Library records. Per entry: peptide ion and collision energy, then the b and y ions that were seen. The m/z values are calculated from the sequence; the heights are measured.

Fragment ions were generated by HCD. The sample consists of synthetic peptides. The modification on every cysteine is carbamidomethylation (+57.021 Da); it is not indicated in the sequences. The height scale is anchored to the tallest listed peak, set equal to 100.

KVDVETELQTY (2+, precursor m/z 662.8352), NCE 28
182.081 58 y1
228.171 3 b2
283.129 100 y2
343.198 11 b3
401.203 3 b7^2
411.187 9 y3
442.266 13 b4
457.745 8 b8^2
521.774 6 b9^2
524.271 3 y4
571.309 15 b5
572.298 31 b10^2
653.314 2 y5
672.356 11 b6
754.362 3 y6
801.399 56 b7
914.483 52 b8
1042.542 67 b9
1143.589 12 b10

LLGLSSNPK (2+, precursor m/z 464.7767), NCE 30
147.113 46 y1
227.175 27 b2
244.166 38 y2
284.197 9 b3
358.208 5 y3
408.235 8 y8^2
532.273 24 y5
645.357 11 y6
702.378 100 y7
815.462 16 y8

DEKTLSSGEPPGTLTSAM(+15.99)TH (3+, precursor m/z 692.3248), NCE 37
156.077 100 y1
245.077 10 b2
257.124 34 y2
373.172 10 b3
404.160 13 y3
474.219 19 b4
475.197 8 y4
516.245 21 y10^2
522.746 2 b10^2
562.229 25 y5
564.771 80 y11^2
571.272 2 b11^2
587.304 10 b5
650.307 2 b13^2
663.277 31 y6
674.336 5 b6
761.368 3 b7
776.361 12 y7
801.377 3 y16^2
818.389 4 b8
877.408 7 y8
934.430 10 y9
947.432 20 b9
1031.483 17 y10
1128.535 5 y11

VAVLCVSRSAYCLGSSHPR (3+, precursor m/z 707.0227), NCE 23
171.113 26 b2
175.119 14 y1
270.181 38 b3
272.172 31 y2
320.662 7 y6^2
377.204 6 y7^2
383.265 15 b4
457.219 7 y8^2
522.287 21 b10^2
538.751 14 y9^2
543.296 5 b5
583.295 20 y5
603.819 8 b11^2
640.316 78 y6
683.834 43 b12^2
739.352 32 y13^2
740.376 17 b13^2
753.400 35 y7
768.887 7 b14^2
788.886 28 y14^2
868.901 95 y15^2
913.431 24 y8
924.448 23 b17^2
925.443 100 y16^2
974.978 38 y17^2
1043.567 22 b10
1076.494 9 y9
1206.630 13 b11

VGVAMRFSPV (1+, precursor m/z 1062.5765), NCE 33
215.139 15 y2
256.166 10 b3
302.171 4 y3
327.203 14 b4
458.243 8 b5
605.341 7 y5
614.344 40 b6
736.381 5 y6
761.413 12 b7
807.418 3 y7
848.445 15 b8
906.487 4 y8
945.497 5 b9
963.508 100 y9

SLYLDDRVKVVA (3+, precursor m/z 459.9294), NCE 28
189.123 13 y2
201.123 25 b2
288.192 2 y3
336.232 1 y6^2
364.187 2 b3
393.745 11 y7^2
416.287 1 y4
451.259 6 y8^2
507.801 24 y9^2
515.355 1 y5
589.332 100 y10^2
592.298 1 b5
595.332 1 b10^2
644.867 1 b11^2
645.874 3 y11^2
671.456 1 y6
786.483 1 y7
901.510 5 y8
1014.594 1 y9

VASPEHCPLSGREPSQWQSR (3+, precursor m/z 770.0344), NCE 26
171.113 27 b2
175.119 3 y1
258.145 22 b3
484.240 4 b5
615.802 4 y10^2
621.299 12 b6
646.314 11 b12^2
659.318 5 y11^2
710.836 9 b13^2
781.330 16 b7
844.402 68 y14^2
888.432 15 y7
912.932 44 y15^2
977.453 13 y16^2
1025.979 100 y17^2
1069.495 41 y18^2

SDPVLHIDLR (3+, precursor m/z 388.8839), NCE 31
175.119 21 y1
203.066 21 b2
258.661 1 y4^2
288.203 100 y2
327.190 39 y5^2
383.732 16 y6^2
403.230 17 y3
433.266 10 y7^2
481.793 7 y8^2
516.314 27 y4
653.373 39 y5
766.457 37 y6
865.525 9 y7

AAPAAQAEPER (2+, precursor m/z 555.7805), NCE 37
143.081 8 b2
175.119 23 y1
240.134 46 b3
304.162 1 y2
311.171 10 b4
365.180 2 y6^2
382.208 3 b5
400.698 1 y7^2
401.214 53 y3
484.743 40 y9^2
510.267 1 b6
520.262 1 y10^2
530.257 22 y4
581.304 1 b7
601.294 67 y5
729.353 43 y6
800.390 100 y7
871.427 66 y8
968.480 22 y9

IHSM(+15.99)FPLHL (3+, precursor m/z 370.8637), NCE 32
132.102 29 y1
240.152 5 y4^2
251.150 100 b2
269.161 96 y2
338.182 62 b3
382.245 16 y3
479.298 28 y4
485.218 18 b4
626.366 4 y5

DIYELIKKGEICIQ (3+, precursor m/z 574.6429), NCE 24
147.076 56 y1
229.118 18 b2
260.160 13 y2
392.182 4 b3
420.191 2 y3
521.224 10 b4
544.810 1 y9^2
595.327 1 b10^2
601.352 2 y10^2
634.308 10 b5
651.869 3 b11^2
665.874 8 y11^2
731.884 34 b12^2
747.392 100 b6
747.405 100 y12^2
788.426 45 b13^2